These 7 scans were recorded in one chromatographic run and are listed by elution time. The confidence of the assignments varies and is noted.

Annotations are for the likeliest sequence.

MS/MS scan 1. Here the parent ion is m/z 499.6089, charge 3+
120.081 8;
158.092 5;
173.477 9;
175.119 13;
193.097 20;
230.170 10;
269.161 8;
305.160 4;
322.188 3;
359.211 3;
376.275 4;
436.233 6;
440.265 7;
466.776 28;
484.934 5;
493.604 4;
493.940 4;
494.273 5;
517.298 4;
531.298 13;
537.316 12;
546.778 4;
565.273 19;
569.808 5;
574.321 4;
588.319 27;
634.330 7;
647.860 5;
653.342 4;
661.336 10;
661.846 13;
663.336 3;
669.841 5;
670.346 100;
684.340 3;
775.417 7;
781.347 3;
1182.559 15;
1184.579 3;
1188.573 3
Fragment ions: {"y1 +R": 175.119, "y2 +F": 322.188, "y3 +N": 436.233, "y4 +E": 565.273, "y6 +TD": 781.347, "y7++ +K(tmt)": 569.808, "b1 +(tmt)-E": 359.211, "b4++ +K(tmt)TD": 466.776, "b5++ +E": 531.298, "b6++ +N": 588.319, "y1-NH3": 158.092, "y2-NH3": 305.160, "b7-NH3++": 653.342, "precursor-H2O+++": 493.604, "imm. F": 120.081, "tag ion": 230.170, "precursor-H2O+++ isotope": 493.940, "precursor-H2O+++ 2nd isotope": 494.273}
First choice: (tmt)-EK(tmt)TDENFR
Assignment confidence: 99%
Elemental formula: C59[13C]8H107N15[15N]2O21; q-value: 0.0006; Species: Chlamydomonas reinhardtii

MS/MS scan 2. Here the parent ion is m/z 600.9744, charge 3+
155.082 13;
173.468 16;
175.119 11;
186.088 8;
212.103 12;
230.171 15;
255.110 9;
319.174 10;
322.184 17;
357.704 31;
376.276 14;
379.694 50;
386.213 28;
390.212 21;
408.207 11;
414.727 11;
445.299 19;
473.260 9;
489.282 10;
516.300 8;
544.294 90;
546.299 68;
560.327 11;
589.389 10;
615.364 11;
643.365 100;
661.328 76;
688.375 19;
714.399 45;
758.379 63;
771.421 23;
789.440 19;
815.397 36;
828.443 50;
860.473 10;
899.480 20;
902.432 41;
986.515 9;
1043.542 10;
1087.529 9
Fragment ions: {"y1 +R": 175.119, "y3 +SG": 319.174, "y4 +A": 390.212, "y5 +V": 489.282, "y6 +G": 546.299, "y7 +N(deam)": 661.328, "y8 +P": 758.379, "y8++": 379.694, "y9 +G": 815.397, "y9++": 408.207, "y10 +S": 902.432, "y13 +GGA": 1087.529, "b3 +(tmt)-DAG": 473.260, "b4 +A": 544.294, "b5 +V": 643.365, "b6 +A": 714.399, "b7 +G": 771.421, "b8 +G": 828.443, "b9 +A": 899.480, "b10 +S": 986.515, "b11 +G": 1043.542, "a4": 516.300, "a5": 615.364, "int. GP": 155.082, "int. AGG": 186.088, "tag ion": 230.171}
First choice: (tmt)-DAGAVAGGASGPN(deam)GVASGR
Assignment confidence: 99%
Elemental formula: C70[13C]4H122N23[15N]O28; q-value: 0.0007; Species: Chlamydomonas reinhardtii

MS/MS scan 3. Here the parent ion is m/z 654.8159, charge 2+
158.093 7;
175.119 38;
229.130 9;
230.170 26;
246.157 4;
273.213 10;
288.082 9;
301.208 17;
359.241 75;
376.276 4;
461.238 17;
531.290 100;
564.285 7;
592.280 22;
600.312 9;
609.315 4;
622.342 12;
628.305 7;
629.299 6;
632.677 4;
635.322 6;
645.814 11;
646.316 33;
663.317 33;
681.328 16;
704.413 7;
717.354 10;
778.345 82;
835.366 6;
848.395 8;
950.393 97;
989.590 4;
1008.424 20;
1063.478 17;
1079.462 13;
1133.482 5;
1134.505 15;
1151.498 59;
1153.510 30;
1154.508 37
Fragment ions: {"y1 +R": 175.119, "y2 +A": 246.157, "y3 +L": 359.241, "y5 +GD": 531.290, "y6 +N(deam)": 646.316, "y7 +A": 717.354, "y8 +M": 848.395, "y9 +C(cam)": 1008.424, "b1 +(tmt)-A": 301.208, "b2 +C(cam)": 461.238, "b3 +M": 592.280, "b4 +A": 663.317, "b5 +N(deam)": 778.345, "b6 +G": 835.366, "b7 +D": 950.393, "b8 +L": 1063.478, "b9 +A": 1134.505, "y1-NH3": 158.093, "y2-NH3": 229.130, "y6-H2O": 628.305, "a1": 273.213, "a3": 564.285, "a4": 635.322, "precursor-H2O++": 645.814, "int. N(deam)GD": 288.082, "tag ion": 230.170}
First choice: (tmt)-AC(cam)MAN(deam)GDLAR
Assignment confidence: 99%
Elemental formula: C49[13C]4H90N15[15N]O18S2; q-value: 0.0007; Species: Chlamydomonas reinhardtii

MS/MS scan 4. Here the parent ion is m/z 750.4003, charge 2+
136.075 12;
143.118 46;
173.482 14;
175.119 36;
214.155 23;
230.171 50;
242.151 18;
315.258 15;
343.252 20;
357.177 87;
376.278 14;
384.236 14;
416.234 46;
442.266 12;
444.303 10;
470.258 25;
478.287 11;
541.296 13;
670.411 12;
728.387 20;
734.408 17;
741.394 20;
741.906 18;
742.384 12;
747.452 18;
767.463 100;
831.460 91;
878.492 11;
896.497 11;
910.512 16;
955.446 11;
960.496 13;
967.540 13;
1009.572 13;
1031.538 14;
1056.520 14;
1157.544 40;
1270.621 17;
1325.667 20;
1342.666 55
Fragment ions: {"y1 +R": 175.119, "y8": 955.446, "y10 +TT": 1157.544, "b1 +(tmt)-L": 343.252, "b2 +T": 444.303, "b5 +TTT": 747.452, "b6 +Y": 910.512, "b7 +V": 1009.572, "b10 +SND": 1325.667, "a1": 315.258, "precursor-H2O++": 741.394, "imm. Y": 136.075, "tag ion": 230.171}
First choice: (tmt)-LTTTTYVSNDR
Assignment confidence: 99%
Elemental formula: C61[13C]4H107N16[15N]O23; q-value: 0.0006

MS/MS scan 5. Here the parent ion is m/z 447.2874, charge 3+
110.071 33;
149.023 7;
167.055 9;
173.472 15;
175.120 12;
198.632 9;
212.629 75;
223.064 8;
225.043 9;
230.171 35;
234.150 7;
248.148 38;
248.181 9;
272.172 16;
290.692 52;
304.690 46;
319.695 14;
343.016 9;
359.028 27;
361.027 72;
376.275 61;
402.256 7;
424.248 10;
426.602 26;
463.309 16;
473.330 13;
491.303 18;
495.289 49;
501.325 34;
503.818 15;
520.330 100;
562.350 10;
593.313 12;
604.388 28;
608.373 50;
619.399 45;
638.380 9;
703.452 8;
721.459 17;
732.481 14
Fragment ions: {"y1 +K(tmt)": 376.275, "y2 +S": 463.309, "y3 +G": 520.330, "y4 +V": 619.399, "y5 +L": 732.481, "b1 +(tmt)-H(cam)": 424.248, "b1++": 212.629, "b2 +A": 495.289, "b2++": 248.148, "b3 +L": 608.373, "b3++": 304.690, "b4 +L": 721.459, "b4-H2O": 703.452, "imm. H": 110.071, "tag ion": 230.171}
First choice: (tmt)-H(cam)ALLVGSK(tmt)
Assignment confidence: 90%
Elemental formula: C55[13C]8H108N14[15N]2O15; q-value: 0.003; Species: Chlamydomonas reinhardtii

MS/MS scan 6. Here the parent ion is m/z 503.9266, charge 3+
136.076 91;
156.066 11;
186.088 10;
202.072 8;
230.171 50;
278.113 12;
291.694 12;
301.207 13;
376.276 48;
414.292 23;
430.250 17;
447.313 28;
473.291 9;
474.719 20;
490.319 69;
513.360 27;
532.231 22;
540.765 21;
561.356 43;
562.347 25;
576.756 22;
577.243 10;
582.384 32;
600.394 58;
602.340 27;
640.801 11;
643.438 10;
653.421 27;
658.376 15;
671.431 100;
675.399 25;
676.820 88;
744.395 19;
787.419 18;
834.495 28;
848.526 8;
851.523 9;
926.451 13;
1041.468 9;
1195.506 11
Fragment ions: {"y1 +K(tmt)": 376.276, "y2 +A": 447.313, "y7++": 540.765, "b1 +(tmt)-A": 301.207, "b2 +E": 430.250, "imm. Y": 136.076, "tag ion": 230.171}
First choice: (tmt)-AEFYADDAK(tmt) with a sodium ion in place of a proton (+21.982 Da); the site is not settled
Assignment confidence: 70%

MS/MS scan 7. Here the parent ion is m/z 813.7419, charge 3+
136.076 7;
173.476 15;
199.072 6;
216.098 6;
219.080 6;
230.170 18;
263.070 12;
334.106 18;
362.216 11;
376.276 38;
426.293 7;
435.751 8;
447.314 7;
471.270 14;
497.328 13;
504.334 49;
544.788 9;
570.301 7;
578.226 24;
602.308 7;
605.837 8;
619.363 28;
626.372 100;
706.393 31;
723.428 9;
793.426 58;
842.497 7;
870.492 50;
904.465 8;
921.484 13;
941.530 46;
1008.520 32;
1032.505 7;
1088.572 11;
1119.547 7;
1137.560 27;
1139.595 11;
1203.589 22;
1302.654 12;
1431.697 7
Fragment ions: {"y1 +K(tmt)": 376.276, "y2 +A": 447.314, "y3 +G": 504.334, "y4 +D": 619.363, "y5 +S": 706.393, "y6 +S": 793.426, "y7 +Q": 921.484, "y8 +S": 1008.520, "y9 +E": 1137.560, "b2 +(tmt)-PV": 426.293, "b3 +A": 497.328, "b4 +E": 626.372, "b5 +P": 723.428, "b6 +F": 870.492, "b7 +A": 941.530, "b8 +M(ox)": 1088.572, "b9 +D": 1203.589, "b10 +V": 1302.654, "b11 +E": 1431.697, "y7-NH3": 904.465, "y9-H2O": 1119.547, "b9-CH4SO": 1139.595, "a6": 842.497, "int. SQ": 216.098, "int. AM(ox)": 219.080, "int. M(ox)D": 263.070, "int. AM(ox)D": 334.106, "int. PFAM(ox)D": 578.226, "tag ion": 230.170}
First choice: (tmt)-PVAEPFAM(ox)DVESQSSDGAK(tmt)
Assignment confidence: 99%
Elemental formula: C99[13C]8H169N23[15N]2O37S; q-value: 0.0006; Species: Chlamydomonas reinhardtii

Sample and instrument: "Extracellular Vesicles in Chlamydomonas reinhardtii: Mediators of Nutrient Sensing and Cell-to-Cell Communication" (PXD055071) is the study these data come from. Sample origin: Chlamydomonas reinhardtii. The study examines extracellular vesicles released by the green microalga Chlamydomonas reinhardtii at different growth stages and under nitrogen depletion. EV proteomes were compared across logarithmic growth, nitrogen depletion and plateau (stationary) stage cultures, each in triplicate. Sample details: material: extracellular vesicles from culture medium. Digest: trypsin. Fragmentation: HCD; instrument: Orbitrap Fusion.